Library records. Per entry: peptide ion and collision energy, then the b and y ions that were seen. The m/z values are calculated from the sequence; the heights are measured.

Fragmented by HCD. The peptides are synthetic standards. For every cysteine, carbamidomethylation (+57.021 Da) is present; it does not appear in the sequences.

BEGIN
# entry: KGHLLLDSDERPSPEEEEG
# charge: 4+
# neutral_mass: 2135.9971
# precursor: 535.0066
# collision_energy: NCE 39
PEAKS
186.124   9.3 b2
205.082   13.3 y2
218.637   2.8 b4++
275.179   18.2 b5++
323.183   55.9 b3
331.721   15.1 b6++
389.235   26.6 b7++
422.226   5.5 b11+++
432.751   4.9 b8++
436.267   76.7 b4
483.588   29.2 b13+++
490.264   5.4 b9++
549.351   69.2 b5
632.836   26.2 b11++
662.435   20.4 b6
681.362   6.7 b12++
724.878   100.0 b13++
773.405   4.7 b14++
777.462   18.6 b7
837.926   76.6 b15++
902.447   28.6 b16++
979.521   20.8 b9
1108.563   4.8 b10
END

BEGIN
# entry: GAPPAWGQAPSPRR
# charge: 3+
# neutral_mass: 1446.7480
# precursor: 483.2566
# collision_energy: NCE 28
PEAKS
129.066   2.7 b2
175.119   2.7 y1
214.640   0.2 y3++
226.119   2.4 b3
306.682   1.0 y5++
323.171   0.4 b4
342.201   0.5 y6++
394.208   0.5 b5
406.230   0.5 y7++
428.273   0.6 y3
434.741   7.2 y8++
527.781   14.8 y9++
563.299   19.6 y10++
580.288   0.4 b6
611.826   100.0 y11++
637.309   1.0 b7
660.352   22.9 y12++
683.395   0.4 y6
811.453   0.2 y7
868.475   0.4 y8
1054.554   0.2 y9
END

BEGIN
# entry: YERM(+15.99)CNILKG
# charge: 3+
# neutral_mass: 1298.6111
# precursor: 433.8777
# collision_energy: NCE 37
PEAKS
204.134   100.0 y2
225.111   7.3 b3++
293.113   10.3 b2
298.628   2.7 b4++
317.218   33.9 y3
378.644   3.3 b5++
430.302   8.8 y4
435.665   6.4 b6++
449.214   20.4 b3
504.260   7.7 y8++
544.345   4.4 y5
596.250   10.0 b4
870.323   14.6 b6
END

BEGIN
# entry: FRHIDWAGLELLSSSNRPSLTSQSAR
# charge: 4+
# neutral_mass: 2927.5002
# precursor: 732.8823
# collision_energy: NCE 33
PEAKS
175.119   6.4 y1
246.156   0.9 y2
304.177   2.6 b2
333.188   0.8 y3
335.177   5.3 b5++
406.218   0.7 y11+++
428.217   8.2 b6++
441.236   3.7 b3
461.247   1.1 y4
463.735   11.8 b7++
464.239   6.3 y13+++
492.246   32.2 b8++
493.250   4.3 y14+++
548.279   1.4 y5
548.788   13.5 b9++
551.802   1.3 y10++
554.320   4.5 b4
608.823   3.4 y11++
613.309   33.9 b10++
649.326   2.9 y6
652.339   11.1 y12++
669.347   19.1 b5
669.851   10.5 b11++
695.855   26.2 y13++
726.393   2.5 b12++
739.371   100.0 y14++
769.909   1.2 b13++
792.403   1.2 y22+++
795.913   61.6 y15++
852.455   33.7 y16++
855.426   5.7 b6
916.977   26.9 y17++
926.463   6.7 b7
946.495   9.6 y9
983.485   17.8 b8
1002.029   15.6 y19++
1037.548   3.0 y20++
1096.569   5.2 b9
1225.611   10.7 b10
1338.695   2.9 b11
END

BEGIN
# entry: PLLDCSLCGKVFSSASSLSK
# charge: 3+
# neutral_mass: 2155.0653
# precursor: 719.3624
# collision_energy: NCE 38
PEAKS
147.113   30.6 y1
211.144   100.0 b2
234.145   63.4 y2
324.228   12.0 b3
347.229   20.1 y3
434.261   19.3 y4
439.255   24.9 b4
521.293   22.6 y5
592.330   11.8 y6
599.286   6.7 b5
622.312   2.8 b11++
679.362   20.6 y7
686.318   9.0 b6
766.394   32.8 y8
779.401   5.2 y15++
799.402   7.6 b7
859.416   8.8 y16++
913.463   44.3 y9
916.930   8.1 y17++
973.471   7.0 y18++
1012.531   24.7 y10
1016.454   5.0 b9
1030.014   4.7 y19++
1140.626   3.3 y11
1197.647   13.3 y12
1357.678   8.8 y13
1470.762   3.0 y14
END

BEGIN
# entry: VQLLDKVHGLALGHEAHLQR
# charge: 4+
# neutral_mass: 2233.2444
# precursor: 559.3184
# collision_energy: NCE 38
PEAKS
175.119   45.5 y1
228.134   85.4 b2
277.164   12.0 y4++
303.178   21.7 y2
312.682   6.3 y5++
341.218   11.3 b3
377.204   2.0 y6++
416.262   36.4 y3
445.733   36.5 y7++
474.244   30.3 y8++
480.260   25.7 y13+++
530.786   23.5 y9++
553.320   55.6 y4
555.981   8.6 y15+++
566.305   20.0 y10++
594.324   11.3 y16+++
622.847   9.9 y11++
624.358   100.0 y5
632.018   10.1 y17+++
651.357   50.8 y12++
669.713   7.2 y18+++
719.887   74.5 y13++
753.400   83.3 y6
769.421   17.4 y14++
833.468   8.6 y15++
890.459   24.7 y7
890.982   14.9 y16++
947.481   68.4 y8
1060.565   22.5 y9
1131.602   24.0 y10
1244.686   8.2 y11
1301.707   16.7 y12
END

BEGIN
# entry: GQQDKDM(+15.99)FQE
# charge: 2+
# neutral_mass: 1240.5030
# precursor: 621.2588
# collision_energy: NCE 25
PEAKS
148.060   27.5 y1
186.087   100.0 b2
276.119   33.3 y2
314.146   17.0 b3
410.169   13.4 b7++
423.187   18.1 y3
429.173   9.4 b4
483.703   37.1 b8++
528.719   18.5 y8++
547.732   50.1 b9++
557.268   4.8 b5
570.223   3.0 y4
592.748   2.1 y9++
672.295   9.1 b6
685.250   2.9 y5
813.345   9.9 y6
819.330   45.3 b7
928.372   32.7 y7
966.399   59.1 b8
1056.430   47.2 y8
1094.457   9.1 b9
END

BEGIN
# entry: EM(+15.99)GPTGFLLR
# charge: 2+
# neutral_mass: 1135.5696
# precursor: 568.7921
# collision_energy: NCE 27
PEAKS
175.119   18.5 y1
277.085   17.1 b2
288.203   26.3 y2
334.107   3.8 b3
353.716   0.5 y6++
401.287   31.7 y3
402.242   28.2 y7++
430.753   19.3 y8++
504.271   8.7 y9++
548.355   23.1 y4
605.377   64.1 y5
706.425   19.1 y6
803.477   25.0 y7
860.499   100.0 y8
END

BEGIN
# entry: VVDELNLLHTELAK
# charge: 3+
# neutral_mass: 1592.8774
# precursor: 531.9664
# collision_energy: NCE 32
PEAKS
147.113   15.8 y1
199.144   29.3 b2
218.150   13.4 y2
314.171   4.4 b3
331.234   7.9 y3
349.695   2.5 y6++
406.237   1.7 y7++
443.214   1.2 b4
460.277   4.9 y4
462.779   3.1 y8++
519.801   11.7 y9++
561.324   16.0 y5
576.343   20.9 y10++
640.864   11.6 y11++
698.378   100.0 y12++
698.383   100.0 y6
747.912   16.5 y13++
783.425   0.6 b7
811.467   31.3 y7
924.551   15.2 y8
1038.594   23.3 y9
1134.615   1.6 b10
1151.678   5.7 y10
1280.721   0.7 y11
END

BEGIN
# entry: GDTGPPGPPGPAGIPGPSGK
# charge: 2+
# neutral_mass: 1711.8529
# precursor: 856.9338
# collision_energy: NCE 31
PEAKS
147.113   1.1 y1
204.134   3.0 y2
274.103   0.6 b3
291.166   1.3 y3
331.125   2.5 b4
388.219   9.8 y4
428.178   5.1 b5
445.241   7.9 y5
517.785   0.6 y12++
525.230   1.5 b6
542.293   100.0 y6
566.311   14.9 y13++
582.252   7.0 b7
594.822   1.6 y14++
643.349   5.3 y15++
655.377   2.4 y7
679.305   2.5 b8
691.875   72.6 y16++
712.399   4.0 y8
720.386   8.8 y17++
770.910   0.4 y18++
776.357   0.5 b9
783.436   0.6 y9
833.379   2.5 b10
880.489   6.0 y10
937.510   6.7 y11
1001.469   1.1 b12
1034.563   12.5 y12
1058.490   2.6 b13
1131.616   31.8 y13
1171.574   11.9 b14
1188.637   10.4 y14
1285.690   25.8 y15
1325.648   0.5 b16
1382.743   2.3 y16
1439.764   0.4 y17
END

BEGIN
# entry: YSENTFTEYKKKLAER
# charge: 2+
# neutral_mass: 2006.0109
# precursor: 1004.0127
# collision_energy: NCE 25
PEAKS
175.119   65.2 y1
304.162   13.6 y2
375.199   44.1 y3
488.283   57.7 y4
494.188   11.0 b4
595.236   20.6 b5
616.378   71.4 y5
633.364   9.1 y10++
706.898   16.1 y11++
742.304   14.9 b6
744.473   62.3 y6
757.422   33.0 y12++
814.444   100.0 y13++
843.352   7.0 b7
872.568   41.9 y7
878.965   63.9 y14++
922.481   55.7 y15++
972.395   14.3 b8
1035.631   90.2 y8
1164.674   41.7 y9
1263.553   7.9 b10
1265.721   77.4 y10
1391.648   21.3 b11
1412.790   45.3 y11
1513.837   12.3 y12
1519.743   9.9 b12
1632.827   10.3 b13
1832.906   14.7 b15
END

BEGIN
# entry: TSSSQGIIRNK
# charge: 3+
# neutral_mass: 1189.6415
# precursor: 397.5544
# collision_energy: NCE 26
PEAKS
147.113   5.6 y1
189.087   21.6 b2
261.156   2.9 y2
265.674   1.5 y4++
322.216   1.4 y5++
350.727   7.9 y6++
414.756   12.6 y7++
417.257   10.6 y3
458.272   28.5 y8++
465.754   0.7 b9++
501.788   100.0 y9++
530.341   28.7 y4
545.304   68.4 y10++
548.231   0.9 b6
643.425   6.5 y5
700.446   43.6 y6
828.505   8.5 y7
915.537   2.2 y8
END

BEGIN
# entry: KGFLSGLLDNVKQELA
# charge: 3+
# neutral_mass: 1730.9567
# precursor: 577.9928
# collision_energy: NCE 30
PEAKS
186.124   1.5 b2
203.139   11.9 y2
332.182   0.4 y3
333.192   1.6 b3
344.205   0.3 y6++
352.211   1.7 b7++
401.227   0.6 y7++
408.753   1.9 b8++
446.276   6.5 b4
460.240   1.4 y4
466.266   1.8 b9++
523.287   2.5 b10++
533.308   3.6 b5
572.822   3.3 b11++
588.335   18.0 y5
590.330   11.9 b6
636.869   3.1 b12++
687.404   4.1 y6
700.898   19.7 b13++
703.414   41.8 b7
765.420   100.0 b14++
801.446   4.1 y7
802.438   1.3 y15++
816.498   11.8 b8
821.962   12.6 b15++
916.473   5.3 y8
931.525   8.5 b9
1029.557   1.0 y9
1045.568   8.6 b10
1144.636   14.1 b11
1272.731   2.2 b12
END